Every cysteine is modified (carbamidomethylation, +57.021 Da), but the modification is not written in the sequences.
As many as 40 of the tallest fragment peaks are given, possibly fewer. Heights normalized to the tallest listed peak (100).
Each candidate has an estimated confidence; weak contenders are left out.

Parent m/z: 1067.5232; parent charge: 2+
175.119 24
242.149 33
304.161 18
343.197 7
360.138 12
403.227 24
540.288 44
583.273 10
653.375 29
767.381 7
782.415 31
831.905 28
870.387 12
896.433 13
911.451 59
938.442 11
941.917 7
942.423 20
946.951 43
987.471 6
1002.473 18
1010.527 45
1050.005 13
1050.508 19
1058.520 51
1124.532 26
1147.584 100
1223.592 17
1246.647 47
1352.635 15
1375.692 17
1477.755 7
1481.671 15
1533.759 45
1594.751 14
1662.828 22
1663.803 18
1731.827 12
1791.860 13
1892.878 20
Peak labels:
1147.58	y9
911.45	y7
1058.52	precursor-18^2
1246.65	y10
1533.76	y13
1010.53	y8
540.29	y4
946.95	y16^2
242.15	b2
782.42	y6
653.38	y5
831.91	y14^2
1124.53	b10
403.23	y3
175.12	y1
1662.83	y14
1892.88	y16
1002.47	y17-17^2
304.16	y2
1223.59	b11
1375.69	y11
1481.67	b13
1352.64	b12
1594.75	b14
1791.86	y15
896.43	y15^2
1731.83	b15
870.39	b8-18
360.14	internal TEE
938.44	y16-17^2
583.27	b5-18
767.38	y13^2
343.20	b3
987.47	b9
Suggested sequence: IQTEEGTEVHVEELHVER [near certain]
Precursor mass error: -0.9 ppm; Explained intensity: 91%; Bonds covered: 15 of 17; Protein: Zinc finger protein 131 (ZNF131, P52739); Residues: 530-547; Order not fixed by the main ion series: I1-Q2, G6-T7

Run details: The sample was prepared from Homo sapiens. Experimental condition: strain: K562; treatment: none (nuclear proteome); extract: nuclear extract, FASP digest; method: label-free, SAX fractionation; fraction: SAX pH 4. The enzyme used for digestion was trypsin. Fragmentation | HCD.